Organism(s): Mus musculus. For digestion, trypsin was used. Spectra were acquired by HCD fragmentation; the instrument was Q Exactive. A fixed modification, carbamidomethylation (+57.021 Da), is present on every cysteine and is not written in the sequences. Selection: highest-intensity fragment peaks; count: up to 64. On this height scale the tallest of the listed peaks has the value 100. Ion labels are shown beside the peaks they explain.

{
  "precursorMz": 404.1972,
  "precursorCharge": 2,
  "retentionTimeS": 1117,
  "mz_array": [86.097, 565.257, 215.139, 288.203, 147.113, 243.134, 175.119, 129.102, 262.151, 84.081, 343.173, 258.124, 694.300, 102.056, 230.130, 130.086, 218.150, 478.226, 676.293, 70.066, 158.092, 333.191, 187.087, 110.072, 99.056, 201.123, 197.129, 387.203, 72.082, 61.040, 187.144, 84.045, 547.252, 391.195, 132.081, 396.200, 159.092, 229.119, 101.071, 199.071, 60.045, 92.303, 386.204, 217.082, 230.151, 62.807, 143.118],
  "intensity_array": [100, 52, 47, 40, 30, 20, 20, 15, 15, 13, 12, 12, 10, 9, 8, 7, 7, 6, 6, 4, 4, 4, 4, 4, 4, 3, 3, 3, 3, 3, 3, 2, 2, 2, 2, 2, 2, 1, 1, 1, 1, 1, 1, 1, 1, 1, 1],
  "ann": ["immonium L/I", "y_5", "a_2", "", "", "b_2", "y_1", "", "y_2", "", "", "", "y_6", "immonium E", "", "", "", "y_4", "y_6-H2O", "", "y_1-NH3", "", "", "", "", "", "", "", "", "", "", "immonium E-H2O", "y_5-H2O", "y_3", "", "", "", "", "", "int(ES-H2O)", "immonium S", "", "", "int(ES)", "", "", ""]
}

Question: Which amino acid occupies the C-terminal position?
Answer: That is arginine (R).

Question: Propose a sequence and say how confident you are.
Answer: {"LESSESR": "99%"}